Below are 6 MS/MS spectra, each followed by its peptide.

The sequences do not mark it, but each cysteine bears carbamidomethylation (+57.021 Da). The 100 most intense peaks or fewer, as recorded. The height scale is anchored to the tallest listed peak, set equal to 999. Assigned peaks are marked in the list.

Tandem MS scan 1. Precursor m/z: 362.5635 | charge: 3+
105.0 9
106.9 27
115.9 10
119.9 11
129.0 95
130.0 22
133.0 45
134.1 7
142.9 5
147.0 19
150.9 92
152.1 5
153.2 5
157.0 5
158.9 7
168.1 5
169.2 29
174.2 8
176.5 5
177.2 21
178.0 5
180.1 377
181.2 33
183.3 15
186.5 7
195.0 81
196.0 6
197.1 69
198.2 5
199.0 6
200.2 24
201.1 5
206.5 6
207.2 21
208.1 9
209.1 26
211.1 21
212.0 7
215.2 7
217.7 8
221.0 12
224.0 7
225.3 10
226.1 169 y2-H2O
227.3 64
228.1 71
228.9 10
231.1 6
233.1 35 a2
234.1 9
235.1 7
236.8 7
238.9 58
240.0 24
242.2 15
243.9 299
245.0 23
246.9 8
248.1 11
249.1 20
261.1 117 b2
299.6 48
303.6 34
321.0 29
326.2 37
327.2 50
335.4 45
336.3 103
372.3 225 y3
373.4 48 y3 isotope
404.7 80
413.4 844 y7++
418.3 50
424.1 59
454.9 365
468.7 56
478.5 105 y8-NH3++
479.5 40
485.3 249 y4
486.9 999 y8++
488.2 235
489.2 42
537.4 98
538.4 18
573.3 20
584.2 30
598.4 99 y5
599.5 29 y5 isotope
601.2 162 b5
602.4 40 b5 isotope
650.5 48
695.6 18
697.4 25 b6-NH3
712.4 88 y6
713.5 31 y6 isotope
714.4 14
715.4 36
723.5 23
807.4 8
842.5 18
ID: LM[Oxidation]INLLKPK (near certain)
Modifications: oxidation on M2
Mass error: +0.8 ppm
Bond coverage: 6 of 8
Species: Bacillus subtilis
Measured neutral mass: 1084.669 Da

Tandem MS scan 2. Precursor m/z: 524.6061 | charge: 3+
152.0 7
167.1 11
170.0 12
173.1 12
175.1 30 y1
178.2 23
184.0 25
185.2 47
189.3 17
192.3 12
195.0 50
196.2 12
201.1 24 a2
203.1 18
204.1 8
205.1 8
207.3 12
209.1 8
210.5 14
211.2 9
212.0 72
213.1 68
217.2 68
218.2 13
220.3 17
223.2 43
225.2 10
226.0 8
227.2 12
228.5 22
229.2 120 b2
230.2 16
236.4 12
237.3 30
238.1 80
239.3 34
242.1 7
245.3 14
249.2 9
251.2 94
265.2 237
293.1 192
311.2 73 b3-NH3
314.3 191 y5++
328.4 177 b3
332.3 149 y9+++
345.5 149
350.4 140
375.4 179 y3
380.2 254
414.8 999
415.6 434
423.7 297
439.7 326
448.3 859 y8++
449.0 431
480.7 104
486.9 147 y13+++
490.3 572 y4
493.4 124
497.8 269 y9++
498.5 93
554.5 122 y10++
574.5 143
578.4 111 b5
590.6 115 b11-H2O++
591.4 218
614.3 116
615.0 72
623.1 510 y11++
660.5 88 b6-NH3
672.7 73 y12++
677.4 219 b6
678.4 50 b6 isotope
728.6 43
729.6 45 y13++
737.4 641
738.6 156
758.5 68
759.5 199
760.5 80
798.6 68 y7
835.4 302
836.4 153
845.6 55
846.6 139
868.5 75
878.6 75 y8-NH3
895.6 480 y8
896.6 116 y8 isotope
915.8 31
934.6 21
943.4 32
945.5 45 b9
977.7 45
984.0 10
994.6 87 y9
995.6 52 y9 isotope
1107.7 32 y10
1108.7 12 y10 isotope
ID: NNVHLVPGNHDISR (near certain)
Modifications: none
Mass error: +0.0 ppm
Bond coverage: 11 of 13
Species: Bacillus subtilis
Measured neutral mass: 1570.796 Da

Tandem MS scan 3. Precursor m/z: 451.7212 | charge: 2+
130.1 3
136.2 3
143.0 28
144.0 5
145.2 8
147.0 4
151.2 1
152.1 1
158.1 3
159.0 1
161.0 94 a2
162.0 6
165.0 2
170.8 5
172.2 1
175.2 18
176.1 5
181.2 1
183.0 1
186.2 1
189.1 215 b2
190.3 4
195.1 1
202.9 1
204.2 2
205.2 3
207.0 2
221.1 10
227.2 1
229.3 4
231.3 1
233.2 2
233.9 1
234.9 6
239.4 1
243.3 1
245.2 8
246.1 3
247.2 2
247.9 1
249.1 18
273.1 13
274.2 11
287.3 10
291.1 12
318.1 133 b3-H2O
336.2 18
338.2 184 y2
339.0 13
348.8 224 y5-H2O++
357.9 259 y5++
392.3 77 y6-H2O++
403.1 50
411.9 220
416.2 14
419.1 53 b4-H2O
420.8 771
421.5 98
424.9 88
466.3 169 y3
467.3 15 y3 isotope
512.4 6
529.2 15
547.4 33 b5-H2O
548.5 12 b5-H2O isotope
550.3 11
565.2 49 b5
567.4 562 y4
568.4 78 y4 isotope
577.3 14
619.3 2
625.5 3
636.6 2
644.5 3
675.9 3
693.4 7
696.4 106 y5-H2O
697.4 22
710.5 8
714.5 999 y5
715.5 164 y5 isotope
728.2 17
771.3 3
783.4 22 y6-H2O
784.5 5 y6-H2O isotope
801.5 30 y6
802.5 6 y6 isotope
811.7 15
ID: TSFTQYR (near certain)
Modifications: none
Mass error: -1.7 ppm
Bond coverage: 5 of 6
Species: Bacillus subtilis
Measured neutral mass: 901.428 Da

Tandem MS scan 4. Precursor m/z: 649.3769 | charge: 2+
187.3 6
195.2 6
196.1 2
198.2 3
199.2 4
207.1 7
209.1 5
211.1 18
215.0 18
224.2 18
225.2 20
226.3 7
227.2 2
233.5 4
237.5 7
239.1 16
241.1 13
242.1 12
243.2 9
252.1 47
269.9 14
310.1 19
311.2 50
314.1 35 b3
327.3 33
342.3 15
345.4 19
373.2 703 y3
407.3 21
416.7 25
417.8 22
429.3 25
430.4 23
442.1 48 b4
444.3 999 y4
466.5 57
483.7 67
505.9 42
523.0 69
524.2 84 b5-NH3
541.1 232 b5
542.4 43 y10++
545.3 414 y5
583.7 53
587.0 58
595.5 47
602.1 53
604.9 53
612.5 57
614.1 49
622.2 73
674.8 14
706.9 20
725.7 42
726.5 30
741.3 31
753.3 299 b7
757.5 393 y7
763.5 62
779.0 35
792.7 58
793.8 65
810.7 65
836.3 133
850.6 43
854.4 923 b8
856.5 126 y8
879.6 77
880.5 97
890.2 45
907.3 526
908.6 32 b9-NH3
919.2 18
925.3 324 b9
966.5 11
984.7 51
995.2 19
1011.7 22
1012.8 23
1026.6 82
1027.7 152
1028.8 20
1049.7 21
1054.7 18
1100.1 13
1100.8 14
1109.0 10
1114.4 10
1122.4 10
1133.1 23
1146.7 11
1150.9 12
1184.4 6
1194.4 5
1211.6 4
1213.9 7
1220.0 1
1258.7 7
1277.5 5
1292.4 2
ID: DVVQVVITAPTR (near certain)
Modifications: none
Mass error: -0.7 ppm
Bond coverage: 7 of 11
Species: Bacillus subtilis
Measured neutral mass: 1296.739 Da

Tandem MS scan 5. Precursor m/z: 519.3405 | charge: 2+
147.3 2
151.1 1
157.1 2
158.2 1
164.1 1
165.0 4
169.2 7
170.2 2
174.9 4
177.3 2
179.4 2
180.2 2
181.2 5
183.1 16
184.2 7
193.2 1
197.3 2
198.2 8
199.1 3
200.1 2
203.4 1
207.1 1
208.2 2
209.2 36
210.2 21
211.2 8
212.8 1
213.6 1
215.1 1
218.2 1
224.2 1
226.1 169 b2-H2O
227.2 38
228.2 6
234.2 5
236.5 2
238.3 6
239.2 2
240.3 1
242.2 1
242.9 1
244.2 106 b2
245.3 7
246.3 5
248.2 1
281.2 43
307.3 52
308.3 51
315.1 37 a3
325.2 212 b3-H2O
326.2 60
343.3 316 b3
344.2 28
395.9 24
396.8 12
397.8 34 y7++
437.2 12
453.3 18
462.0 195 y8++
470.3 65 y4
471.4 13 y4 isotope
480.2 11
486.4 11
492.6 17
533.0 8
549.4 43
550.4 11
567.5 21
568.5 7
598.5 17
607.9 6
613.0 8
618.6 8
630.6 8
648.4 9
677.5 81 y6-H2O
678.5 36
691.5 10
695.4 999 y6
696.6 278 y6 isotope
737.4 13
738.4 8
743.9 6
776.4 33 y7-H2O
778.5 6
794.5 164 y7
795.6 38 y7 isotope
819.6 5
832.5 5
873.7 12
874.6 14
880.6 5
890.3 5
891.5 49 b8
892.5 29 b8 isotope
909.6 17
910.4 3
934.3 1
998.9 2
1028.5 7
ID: DKVPKPLLK (near certain)
Modifications: none
Mass error: +1.9 ppm
Bond coverage: 5 of 8
Species: Bacillus subtilis
Measured neutral mass: 1036.666 Da

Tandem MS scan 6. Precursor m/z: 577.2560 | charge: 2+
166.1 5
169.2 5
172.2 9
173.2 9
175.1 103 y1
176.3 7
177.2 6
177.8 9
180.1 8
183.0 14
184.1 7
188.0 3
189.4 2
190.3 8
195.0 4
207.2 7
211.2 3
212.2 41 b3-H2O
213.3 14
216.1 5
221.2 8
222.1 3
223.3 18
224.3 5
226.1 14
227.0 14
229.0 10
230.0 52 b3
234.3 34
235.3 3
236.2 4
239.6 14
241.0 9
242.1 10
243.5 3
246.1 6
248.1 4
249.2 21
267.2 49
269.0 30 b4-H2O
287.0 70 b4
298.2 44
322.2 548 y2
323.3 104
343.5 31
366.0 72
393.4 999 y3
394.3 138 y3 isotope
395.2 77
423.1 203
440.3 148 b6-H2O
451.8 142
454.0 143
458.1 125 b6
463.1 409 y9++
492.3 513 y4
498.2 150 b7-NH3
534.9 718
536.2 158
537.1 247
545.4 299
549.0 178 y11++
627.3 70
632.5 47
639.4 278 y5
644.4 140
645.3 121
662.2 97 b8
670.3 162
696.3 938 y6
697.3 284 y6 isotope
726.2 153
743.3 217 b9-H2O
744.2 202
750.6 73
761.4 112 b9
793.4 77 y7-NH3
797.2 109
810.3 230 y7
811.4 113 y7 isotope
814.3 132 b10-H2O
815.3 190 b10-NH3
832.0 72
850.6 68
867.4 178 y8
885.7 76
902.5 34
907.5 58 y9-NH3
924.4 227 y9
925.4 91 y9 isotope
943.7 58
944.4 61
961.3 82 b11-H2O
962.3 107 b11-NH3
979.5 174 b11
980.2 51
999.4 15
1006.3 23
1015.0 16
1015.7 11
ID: GGDGGNGM[Oxidation]VAFR (near certain)
Modifications: oxidation on M8
Mass error: -0.7 ppm
Bond coverage: 10 of 11
Species: Bacillus subtilis
Measured neutral mass: 1152.497 Da

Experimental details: Organism: Bacillus subtilis subsp. subtilis str. 168. Protease used: trypsin. Acquired on Q Exactive Plus. Fragment m/z values are accurate only to about 0.5.